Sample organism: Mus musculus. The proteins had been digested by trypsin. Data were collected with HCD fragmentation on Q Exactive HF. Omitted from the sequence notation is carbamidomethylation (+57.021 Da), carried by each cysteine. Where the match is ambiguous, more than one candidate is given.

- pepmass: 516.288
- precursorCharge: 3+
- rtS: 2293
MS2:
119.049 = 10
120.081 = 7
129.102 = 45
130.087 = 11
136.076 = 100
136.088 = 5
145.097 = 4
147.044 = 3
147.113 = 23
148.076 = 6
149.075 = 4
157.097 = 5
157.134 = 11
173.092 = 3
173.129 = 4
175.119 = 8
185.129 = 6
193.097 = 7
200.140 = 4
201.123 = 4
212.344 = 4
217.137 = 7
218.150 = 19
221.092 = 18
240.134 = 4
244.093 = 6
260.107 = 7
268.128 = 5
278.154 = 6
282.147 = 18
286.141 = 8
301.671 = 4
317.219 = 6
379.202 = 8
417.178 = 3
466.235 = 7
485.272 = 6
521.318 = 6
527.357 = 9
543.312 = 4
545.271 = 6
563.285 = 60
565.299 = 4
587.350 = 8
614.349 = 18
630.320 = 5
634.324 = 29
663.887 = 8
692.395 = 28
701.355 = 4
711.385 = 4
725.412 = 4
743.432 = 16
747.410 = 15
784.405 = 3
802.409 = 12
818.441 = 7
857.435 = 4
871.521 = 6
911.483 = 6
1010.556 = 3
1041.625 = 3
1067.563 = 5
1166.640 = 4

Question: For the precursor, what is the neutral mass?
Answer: It is 1545.842 Da, since (m/z − 1.00728) × 3 gives that value.

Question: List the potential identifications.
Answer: {"YGVGEGLKSEPIVAK": "99%"}

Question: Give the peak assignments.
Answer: 136.076: immonium Y | 129.102: y1-H2O | 692.395: y14²⁺ | 147.113: y1 | 218.150: y2 | 221.092: b2 | 614.349: y12²⁺ | 743.432: y7 | 130.087: y1-NH3 | 527.357: y5 | 286.141: internal-VGE | 663.887: y13²⁺ | 193.097: a2 | 521.318: y10²⁺ | 871.521: y8 | 317.219: y3 | 244.093: internal-GEG | 268.128: internal-VGE-H2O | 157.097: internal-GV | 201.123: y2-NH3 | 200.140: y2-H2O | 725.412: y7-H2O | 1041.625: y10
Likely interfering peptide: MQKEITALAPSTMK, charge 3, m/z 516.94; its peaks: 260.107: b2 | 278.154: y2 | 379.202: y3 | 466.235: y4 | 563.285: y5 | 634.324: y6 | 747.410: y7 | 802.409: b7 | 818.441: y8